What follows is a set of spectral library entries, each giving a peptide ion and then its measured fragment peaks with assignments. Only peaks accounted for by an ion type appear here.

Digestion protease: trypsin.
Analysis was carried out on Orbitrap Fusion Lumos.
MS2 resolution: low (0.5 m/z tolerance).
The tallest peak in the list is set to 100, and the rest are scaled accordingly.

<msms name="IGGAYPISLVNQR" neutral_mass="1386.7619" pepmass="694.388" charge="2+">
<moz>228.2 271.3 299.2 417.3 434.3 462.3 463.9 516.3 545.4 629.4 685.5 716.5 829.6 909.6 926.6 1089.7 1217.8 1274.8</moz>
<I>2.5 3.7 5.0 7.1 9.9 3.1 10.4 3.5 4.0 4.7 3.8 12.0 8.1 3.4 100.0 14.8 2.7 6.0</I>
<annotation>"b(3)" "a(4)" "b(4)" "y(3)" "a(5)" "b(5)" "y(8)^2+" "y(4)" "y(9)^2+" "y(5)" "precursor-H2O^2+" "y(6)" "y(7)" "y(8)-NH3" "y(8)" "y(9)" "y(11)" "y(12)"</annotation>
</msms>
Estimated confidence: 0.99

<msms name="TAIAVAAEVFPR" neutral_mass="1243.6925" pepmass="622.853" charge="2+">
<moz>173.1 272.3 286.2 357.3 419.3 428.3 456.4 518.4 647.4 718.6 789.4 888.5 959.6 1072.6</moz>
<I>8.8 9.3 15.6 20.2 12.9 10.8 9.4 10.8 16.3 59.9 100.0 65.0 81.1 19.2</I>
<annotation>"b(2)" "y(2)" "b(3)" "b(4)" "y(3)" "a(5)" "b(5)" "y(4)" "y(5)" "y(6)" "y(7)" "y(8)" "y(9)" "y(10)"</annotation>
</msms>
Estimated confidence: 0.99